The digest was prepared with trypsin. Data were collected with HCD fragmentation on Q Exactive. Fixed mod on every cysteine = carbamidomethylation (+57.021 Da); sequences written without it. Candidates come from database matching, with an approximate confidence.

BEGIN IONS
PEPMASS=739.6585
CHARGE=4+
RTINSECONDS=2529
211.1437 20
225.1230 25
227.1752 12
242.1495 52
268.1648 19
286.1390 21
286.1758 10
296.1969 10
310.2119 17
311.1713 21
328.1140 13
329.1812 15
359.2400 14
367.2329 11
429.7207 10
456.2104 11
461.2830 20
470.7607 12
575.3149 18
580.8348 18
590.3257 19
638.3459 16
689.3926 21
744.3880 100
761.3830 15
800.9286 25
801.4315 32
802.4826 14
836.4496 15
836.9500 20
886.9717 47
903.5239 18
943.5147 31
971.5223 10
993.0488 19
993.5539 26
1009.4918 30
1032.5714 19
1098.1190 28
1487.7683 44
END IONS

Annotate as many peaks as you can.
461.2830 y4
590.3257 y5
689.3926 y6
802.4826 y7
268.1648 y7^3
903.5239 y8
1032.5714 y9
580.8348 y10^2
638.3459 y11^2
1487.7683 y13
744.3880 y13^2
800.9286 y14^2
836.4496 y15^2
886.9717 y16^2
943.5147 y17^2
993.0488 y18^2
1098.1190 y20^2
242.1495 b2
329.1812 b3
761.3830 b7
971.5223 b9
225.1230 b2-17
311.1713 b3-18
211.1437 internal PI
286.1390 internal LGD
286.1758 internal LTA
310.2119 internal PIV
328.1140 internal PDD
456.2104 internal PDDK
801.4315 y14^2 iso1
836.9500 y15^2 iso1
993.5539 y18^2 iso1

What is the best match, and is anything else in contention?
LQSLGDFPIVLTALPDDKETLVEASKR
Confidence in the match: 0.99